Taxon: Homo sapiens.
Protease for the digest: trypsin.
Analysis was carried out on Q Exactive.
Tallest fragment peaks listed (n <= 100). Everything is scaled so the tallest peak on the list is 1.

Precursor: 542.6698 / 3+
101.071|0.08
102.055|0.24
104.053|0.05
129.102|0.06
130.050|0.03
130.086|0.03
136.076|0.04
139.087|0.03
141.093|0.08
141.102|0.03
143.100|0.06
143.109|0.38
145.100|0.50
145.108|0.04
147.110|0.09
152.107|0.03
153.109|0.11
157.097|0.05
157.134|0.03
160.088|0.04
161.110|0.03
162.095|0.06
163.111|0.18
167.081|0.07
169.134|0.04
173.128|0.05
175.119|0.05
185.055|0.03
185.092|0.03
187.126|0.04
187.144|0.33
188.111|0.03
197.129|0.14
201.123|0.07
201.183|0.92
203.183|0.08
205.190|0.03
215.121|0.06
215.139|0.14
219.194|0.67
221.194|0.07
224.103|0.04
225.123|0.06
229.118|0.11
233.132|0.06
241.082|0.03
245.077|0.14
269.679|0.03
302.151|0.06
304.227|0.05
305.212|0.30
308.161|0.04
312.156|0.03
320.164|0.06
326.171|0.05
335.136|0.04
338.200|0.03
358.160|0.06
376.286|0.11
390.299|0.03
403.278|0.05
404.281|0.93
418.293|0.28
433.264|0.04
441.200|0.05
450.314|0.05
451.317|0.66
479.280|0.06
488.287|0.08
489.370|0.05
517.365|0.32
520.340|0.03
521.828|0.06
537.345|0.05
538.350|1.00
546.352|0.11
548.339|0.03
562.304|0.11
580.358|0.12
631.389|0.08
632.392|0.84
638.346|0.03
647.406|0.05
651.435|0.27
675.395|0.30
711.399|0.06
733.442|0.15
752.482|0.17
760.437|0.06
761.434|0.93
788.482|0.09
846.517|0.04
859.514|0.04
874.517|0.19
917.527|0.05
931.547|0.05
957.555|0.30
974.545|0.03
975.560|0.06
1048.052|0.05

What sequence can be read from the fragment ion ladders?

The neutral mass is 1624.988 Da for the 3+ precursor at m/z 542.6698.

With water plus a proton (19.018) as the starting point, the y ladder from the C-terminus reads:
y1 451.317: +432.299 = K(+304.21)
y2 538.350: +87.033 = S
y3 651.435: +113.085 = L/I
y4 752.482: +101.047 = T
Last y ion to whole peptide (MH+): 873.51 = an unassigned stretch

The b ladder begins at 1.007 (a proton) and is read from the N-terminus:
b1 404.281: +403.274 = V with the terminal +304.21
b2 517.365: +113.084 = L/I
b3 632.392: +115.027 = D
b4 761.434: +129.042 = E
b5 874.517: +113.083 = L/I
b6 975.560: +101.043 = T
Last b ion to MH+ minus water: 632.42 = an unassigned stretch

Spectrum assigned to (+304.21)-VLDELTLSK(+304.21) (calc. 1624.986 Da). These steps cannot tell L from I.

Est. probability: 99%
Annotation: y2 (538.35) | b4 (761.43) | b1 (404.28) | b3 (632.39) | y1 (451.32) | internal LT-28 (187.14) | b2 (517.37) | cleaved tag (305.21) | b6-18 (957.56) | y3 (651.44) | imm. E (102.06) | b5 (874.52) | y4 (752.48) | a4 (733.44) | internal LT-18 (197.13) | internal LT (215.14) | internal DE (245.08) | internal LD (229.12) | a1 (376.29) | internal LS (201.12) | b6 (975.56) | internal LDE (358.16) | internal LS-28 (173.13) | a2 (489.37) | a5 (846.52) | y2-18 (520.34) | y2^2 (269.68)